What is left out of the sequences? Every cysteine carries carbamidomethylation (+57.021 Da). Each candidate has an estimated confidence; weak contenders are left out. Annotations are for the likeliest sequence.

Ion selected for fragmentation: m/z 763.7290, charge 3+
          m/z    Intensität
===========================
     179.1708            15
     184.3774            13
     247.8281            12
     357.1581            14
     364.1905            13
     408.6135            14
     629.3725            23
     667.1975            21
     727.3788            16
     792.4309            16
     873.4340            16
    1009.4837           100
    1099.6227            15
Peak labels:
| m/z | ion |
|---|---|
| 629.3725 | y6+ |
| 792.4309 | y7+ +Y |
| 1009.4837 | y9+ +GC |
| 727.3788 | b7+ |
| 364.1905 | b7++ |
Interpretation: NKAGQEVLVNQVGCYGINLGR [0.60]

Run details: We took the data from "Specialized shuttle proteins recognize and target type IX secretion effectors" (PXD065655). The analysed material came from Flavobacterium johnsoniae. The sample: strain: CJ1827 (streptomycin-resistant derivative of ATCC 17061); material: cell lysate; medium: Casitone Yeast Extract (CYE); extract: anti-GFP co-immunoprecipitation after DSSO cross-linking. Cleavage enzyme: trypsin. Recorded on Q Exactive Plus. Fragment m/z values are singly charged equivalents where a charge could be assigned, and as recorded otherwise.